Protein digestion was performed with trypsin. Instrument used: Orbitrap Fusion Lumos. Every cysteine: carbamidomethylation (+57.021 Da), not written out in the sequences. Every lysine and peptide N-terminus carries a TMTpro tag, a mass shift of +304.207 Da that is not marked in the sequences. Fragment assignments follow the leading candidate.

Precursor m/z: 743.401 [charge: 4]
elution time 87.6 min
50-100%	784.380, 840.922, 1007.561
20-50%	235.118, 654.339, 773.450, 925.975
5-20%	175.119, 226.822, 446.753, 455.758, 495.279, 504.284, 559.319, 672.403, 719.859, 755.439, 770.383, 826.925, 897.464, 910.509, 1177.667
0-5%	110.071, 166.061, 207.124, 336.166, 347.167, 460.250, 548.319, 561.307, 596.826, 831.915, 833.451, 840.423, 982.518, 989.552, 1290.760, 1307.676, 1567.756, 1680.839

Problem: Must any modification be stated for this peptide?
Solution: No.

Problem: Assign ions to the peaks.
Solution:
H immonium: 110.071
y1: 175.119
internal PH-CO: 207.124
internal PH: 235.118
internal PHT: 336.166
y3: 347.167
y8-H2O²⁺: 446.753
y8²⁺: 455.758
y4: 460.250
y9-H2O²⁺: 495.279
y9²⁺: 504.284
internal PHTIV: 548.319
y5: 559.319
b7²⁺: 561.307
b8²⁺: 596.826
b9²⁺: 654.339
y6: 672.403
b10²⁺: 719.859
y7-H2O: 755.439
y7: 773.450
b11²⁺: 784.380
b12-H2O²⁺: 831.915
b12²⁺: 840.922
b13²⁺: 897.464
y8: 910.509
b14²⁺: 925.975
b15²⁺: 982.518
y9-H2O: 989.552
y9: 1007.561
y11: 1177.667
y12: 1290.760
b9: 1307.676
b11: 1567.756
b12: 1680.839

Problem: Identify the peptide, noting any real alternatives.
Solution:
* ERPGVMFADMELIGIPHTIVLGDR (confidence 0.99)

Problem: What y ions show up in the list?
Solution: y1, y3, y4, y5, y6, y7, y8, y9, y11 and y12.

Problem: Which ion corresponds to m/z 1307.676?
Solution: Peak m/z 1307.676 -> b9: the first 9 residues (ERPGVMFAD), charge 1+.

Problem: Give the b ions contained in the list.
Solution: b7, b8, b9, b10, b11, b12, b13, b14 and b15.

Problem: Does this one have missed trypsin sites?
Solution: It has none.